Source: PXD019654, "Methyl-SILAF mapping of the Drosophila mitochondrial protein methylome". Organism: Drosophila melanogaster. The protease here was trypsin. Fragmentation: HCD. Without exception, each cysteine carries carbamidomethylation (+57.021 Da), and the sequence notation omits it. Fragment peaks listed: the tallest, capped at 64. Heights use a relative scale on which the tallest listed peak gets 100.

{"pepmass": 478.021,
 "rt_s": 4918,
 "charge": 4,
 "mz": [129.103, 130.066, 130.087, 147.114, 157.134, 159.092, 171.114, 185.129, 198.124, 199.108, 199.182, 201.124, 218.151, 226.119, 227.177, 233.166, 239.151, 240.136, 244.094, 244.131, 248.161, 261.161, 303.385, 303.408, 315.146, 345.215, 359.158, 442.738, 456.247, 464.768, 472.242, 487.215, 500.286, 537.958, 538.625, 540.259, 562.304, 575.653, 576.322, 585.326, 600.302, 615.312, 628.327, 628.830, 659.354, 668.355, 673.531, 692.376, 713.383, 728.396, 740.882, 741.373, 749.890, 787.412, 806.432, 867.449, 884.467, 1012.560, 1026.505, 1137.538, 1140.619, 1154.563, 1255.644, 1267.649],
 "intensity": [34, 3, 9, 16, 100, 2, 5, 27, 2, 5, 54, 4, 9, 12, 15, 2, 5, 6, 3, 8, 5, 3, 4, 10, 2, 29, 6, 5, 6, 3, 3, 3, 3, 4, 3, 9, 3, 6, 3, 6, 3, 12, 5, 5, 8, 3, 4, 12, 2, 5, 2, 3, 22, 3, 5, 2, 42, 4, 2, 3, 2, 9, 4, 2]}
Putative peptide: ALLIDKDQKPQWQPTK 99%
Matched intensity: 82%; Backbone bonds with an ion: 13 of 15; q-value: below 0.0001; Taxon: Drosophila melanogaster; Order taken from the database: A1-L2, W12-Q13
Peaks accounted for: y1 +K 147.114, y2 +T 248.161, y3 +P 345.215, y5 +WQ 659.354, y6 +Q 787.412, y7 +P 884.467, y7++ 442.738, y8 +K 1012.560, y9 +Q 1140.619, y10 +D 1255.644, y10++ 628.327, y11++ +K 692.376, y12++ +D 749.890, y13++ +I 806.432, y13+++ 537.958, y14+++ +L 575.653, b2 +AL 185.129, y1-H2O 129.103, y1-NH3 130.087, y4-NH3 456.247, y7-NH3 867.449, y9-NH3++ 562.304, y12-H2O++ 740.882, y12-NH3++ 741.373, a2 157.134, internal PT-CO 171.114, internal PQ-CO 198.124, internal PT 199.108, internal LL-CO 199.182, internal PQ 226.119, internal LL 227.177, internal DQ 244.094, internal DK 244.131, internal QW 315.146, internal DKD 359.158, internal IDKD 472.242, internal DKDQ 487.215, internal KDQK 500.286, internal PQWQ 540.259, immonium W 159.092, y10++ iso1 628.830